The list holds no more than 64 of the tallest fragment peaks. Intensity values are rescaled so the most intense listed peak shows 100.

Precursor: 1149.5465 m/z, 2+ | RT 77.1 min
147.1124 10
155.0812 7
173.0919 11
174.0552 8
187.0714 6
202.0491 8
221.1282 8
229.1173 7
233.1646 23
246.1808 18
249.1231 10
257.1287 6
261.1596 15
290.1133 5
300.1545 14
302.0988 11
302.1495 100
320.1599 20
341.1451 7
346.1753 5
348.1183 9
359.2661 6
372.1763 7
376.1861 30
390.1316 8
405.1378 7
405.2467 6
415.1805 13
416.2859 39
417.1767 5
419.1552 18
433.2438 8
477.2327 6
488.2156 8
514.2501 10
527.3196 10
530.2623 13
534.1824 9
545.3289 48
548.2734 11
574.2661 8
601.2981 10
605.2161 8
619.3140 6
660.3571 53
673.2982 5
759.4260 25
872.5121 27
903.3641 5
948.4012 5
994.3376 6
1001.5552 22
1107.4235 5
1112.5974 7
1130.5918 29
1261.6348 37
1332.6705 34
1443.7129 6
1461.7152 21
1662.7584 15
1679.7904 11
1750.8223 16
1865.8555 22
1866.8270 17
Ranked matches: {"ATFLDAW(+31.99)EAMEELVDEGLVK": "90%"}
Modifications: dioxidation on W7
Formula: C102H156N22O36S
Monoisotopic mass: 2297.0773 Da
Explained intensity: 89%
Bond coverage: 18 of 19
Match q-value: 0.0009
Protein's organism: Homo sapiens
Observed mass: 2297.078 Da
Residues the ladder does not order: A1-T2
Ions assigned:
147.1124 10 y1
155.0812 7 b2-18
173.0919 11 b2
174.0552 8 none
187.0714 6 internal-DA
202.0491 8 none
221.1282 8 internal-TF-28
229.1173 7 internal-LD
233.1646 23 internal-FL-28
246.1808 18 y2
249.1231 10 internal-TF
257.1287 6 none
261.1596 15 internal-FL
290.1133 5 internal-AW(+31.99)
300.1545 14 internal-LDA
302.0988 11 internal-DEG
302.1495 100 b3-18
320.1599 20 b3
341.1451 7 none
346.1753 5 none
348.1183 9 internal-W(+31.99)E
359.2661 6 y3
372.1763 7 internal-EEL
376.1861 30 internal-FLD
390.1316 8 internal-MEE
405.1378 7 internal-DAW(+31.99)
405.2467 6 a4
415.1805 13 internal-DEGL
416.2859 39 y4
417.1767 5 none
419.1552 18 internal-AW(+31.99)E
433.2438 8 b4
477.2327 6 internal-TFLD
488.2156 8 none
514.2501 10 none
527.3196 10 y5-18
530.2623 13 b5-18
534.1824 9 internal-DAW(+31.99)E
545.3289 48 y5
548.2734 11 b5
574.2661 8 none
601.2981 10 b6-18
605.2161 8 none
619.3140 6 b6
660.3571 53 y6
673.2982 5 none
759.4260 25 y7
872.5121 27 y8
903.3641 5 none
948.4012 5 b8-18
994.3376 6 none
1001.5552 22 y9
1107.4235 5 none
1112.5974 7 y10-18
1130.5918 29 y10
1261.6348 37 y11
1332.6705 34 y12
1443.7129 6 y13-18
1461.7152 21 y13
1662.7584 15 y14-17
1679.7904 11 y14
1750.8223 16 y15
1865.8555 22 y16
1866.8270 17 none

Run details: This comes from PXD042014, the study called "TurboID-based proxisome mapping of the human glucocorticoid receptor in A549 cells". The sample was sourced from Homo sapiens. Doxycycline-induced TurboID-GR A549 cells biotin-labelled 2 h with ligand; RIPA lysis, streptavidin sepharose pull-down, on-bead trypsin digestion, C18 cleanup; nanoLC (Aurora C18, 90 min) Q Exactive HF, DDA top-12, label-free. Conditions of this sample: strain: A549; material: cells; extract: streptavidin pull-down of biotinylated proteins. For digestion, trypsin was used. Tandem mass spectra were obtained on Q Exactive HF by means of HCD fragmentation.